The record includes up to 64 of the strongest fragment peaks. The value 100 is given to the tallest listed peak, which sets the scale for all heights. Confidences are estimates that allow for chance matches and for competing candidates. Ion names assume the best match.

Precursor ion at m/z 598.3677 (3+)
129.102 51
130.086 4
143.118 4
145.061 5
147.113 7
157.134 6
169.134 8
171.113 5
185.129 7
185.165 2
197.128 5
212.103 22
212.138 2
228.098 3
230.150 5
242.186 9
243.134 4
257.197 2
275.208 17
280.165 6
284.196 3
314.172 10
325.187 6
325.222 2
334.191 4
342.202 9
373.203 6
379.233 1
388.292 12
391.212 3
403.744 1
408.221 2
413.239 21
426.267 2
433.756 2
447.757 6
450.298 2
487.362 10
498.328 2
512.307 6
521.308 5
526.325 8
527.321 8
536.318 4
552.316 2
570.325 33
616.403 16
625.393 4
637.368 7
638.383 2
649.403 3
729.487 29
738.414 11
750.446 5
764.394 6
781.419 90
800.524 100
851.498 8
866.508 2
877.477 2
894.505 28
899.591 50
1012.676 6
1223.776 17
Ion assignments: y1-H2O (129.102), y1-NH3 (130.086), int(VA-CO) (143.118), b1 (145.061), y1 (147.113), int(AL-CO) (157.134), int(PV-CO) (169.134), int(VA) (171.113), int(AL) (185.129), int(PV) (197.128), int(PN) (212.103), int(TK-H2O) (212.138), b2-H2O (228.098), int(TK) (230.150), int(LK) (242.186), int(LE) (243.134), y2-H2O (257.197), y2 (275.208), int(IVA) (284.196), int(ALE) (314.172), b6-H2O 2+ (325.187), int(KPV) (325.222), b6 2+ (334.191), int(LEV) (342.202), y3 (388.292), b7 2+ (391.212), int(PVPN) (408.221), int(VALE) (413.239), b8 2+ (447.757), y8 2+ (450.298), y4 (487.362), y9-NH3 2+ (498.328), int(PVPNI) (521.308), b5-H2O (552.316), b5 (570.325), y5 (616.403), y6 (729.487), b7-NH3 (764.394), b7 (781.419), y7 (800.524), a8 (866.508), b8-NH3 (877.477), b8 (894.505), y8 (899.591), y9 (1012.676), y11 (1223.776)
Suggested sequence: (carb)-TTKPVPNIVALEVLKK
Confidence: 90%
Other candidates: none
PTMs: carbamylation on the N-terminus
Formula: C82H145N21O23
Error: -0.5 ppm
Bonds covered: 12 of 15
Source protein: Ferritin, Dps family protein (dps3, A0A060HM71)
Protein's organism: Nitrososphaera viennensis

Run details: Source organism: Nitrososphaera viennensis EN76. Sample conditions: strain: EN76; material: cells; treatment: copper limitation (TETA chelator); time: 13 days; extract: TRIzol protein extract. Enzyme: trypsin. MS/MS acquired on Q Exactive Plus. Note that fragments of known charge are reported as if singly charged.